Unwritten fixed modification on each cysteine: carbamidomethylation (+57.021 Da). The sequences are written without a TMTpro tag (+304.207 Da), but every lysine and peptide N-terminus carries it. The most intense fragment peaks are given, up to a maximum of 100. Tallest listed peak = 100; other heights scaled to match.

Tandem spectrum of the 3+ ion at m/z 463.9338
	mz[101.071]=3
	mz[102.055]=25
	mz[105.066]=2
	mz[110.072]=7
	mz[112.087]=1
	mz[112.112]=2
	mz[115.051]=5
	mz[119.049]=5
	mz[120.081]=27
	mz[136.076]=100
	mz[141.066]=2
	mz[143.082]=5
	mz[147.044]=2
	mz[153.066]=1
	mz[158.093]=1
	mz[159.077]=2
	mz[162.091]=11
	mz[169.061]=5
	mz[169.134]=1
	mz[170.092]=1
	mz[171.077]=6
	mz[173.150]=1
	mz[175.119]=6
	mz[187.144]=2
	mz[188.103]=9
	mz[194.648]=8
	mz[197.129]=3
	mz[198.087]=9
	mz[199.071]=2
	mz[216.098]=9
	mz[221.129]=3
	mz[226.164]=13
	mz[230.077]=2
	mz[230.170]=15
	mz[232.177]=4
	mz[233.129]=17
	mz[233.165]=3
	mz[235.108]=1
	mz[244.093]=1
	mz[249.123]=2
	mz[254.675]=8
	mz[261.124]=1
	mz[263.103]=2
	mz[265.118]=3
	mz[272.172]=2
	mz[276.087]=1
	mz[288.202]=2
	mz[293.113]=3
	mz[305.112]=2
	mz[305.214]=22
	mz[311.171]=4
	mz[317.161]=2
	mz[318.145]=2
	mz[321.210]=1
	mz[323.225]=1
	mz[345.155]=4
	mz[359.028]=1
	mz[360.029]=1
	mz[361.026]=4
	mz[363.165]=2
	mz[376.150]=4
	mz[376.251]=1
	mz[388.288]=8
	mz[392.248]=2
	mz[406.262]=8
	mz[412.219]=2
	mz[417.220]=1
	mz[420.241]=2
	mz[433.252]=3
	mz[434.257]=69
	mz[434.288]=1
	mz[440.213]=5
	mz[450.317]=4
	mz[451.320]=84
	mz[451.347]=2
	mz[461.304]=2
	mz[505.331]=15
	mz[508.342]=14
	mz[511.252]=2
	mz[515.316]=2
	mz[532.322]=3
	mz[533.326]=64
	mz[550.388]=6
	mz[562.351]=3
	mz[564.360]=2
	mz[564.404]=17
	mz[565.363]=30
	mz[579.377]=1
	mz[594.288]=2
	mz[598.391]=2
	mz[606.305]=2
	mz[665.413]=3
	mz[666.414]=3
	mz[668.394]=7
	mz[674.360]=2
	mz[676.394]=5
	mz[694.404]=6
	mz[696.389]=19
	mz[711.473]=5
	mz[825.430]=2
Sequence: EVYEGGK (prob. 98%)
Error: -0.1 ppm
Backbone bonds with an ion: 6 of 6
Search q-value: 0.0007
Neutral mass: 1388.780 Da
Order not shown by the fragments: none
Labelled peaks: 136.076 imm. Y | 451.320 y1+ | 434.257 b1+ | 533.326 b2+ | 565.363 y3+ | 102.055 imm. E | 305.214 whole tag | 696.389 b3+ | 505.331 a2+ | 508.342 y2+ | 226.164 y1++ | 406.262 a1+ | 254.675 y2++ | 668.394 a3+ | 694.404 y4+ | 676.394 y4-H2O+ | 115.051 internal GG | 293.113 internal YE | 265.118 internal YE-CO | 515.316 b2-H2O+ | 825.430 b4+ | 244.093 internal EGG

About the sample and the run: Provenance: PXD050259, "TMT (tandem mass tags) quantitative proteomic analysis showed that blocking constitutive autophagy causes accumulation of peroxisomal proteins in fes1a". The sample was obtained from Arabidopsis thaliana. Sample conditions: material: seedlings; medium: MS solid medium. enzyme=trypsin. The spectra come from Q Exactive HF, and fragmentation was by HCD.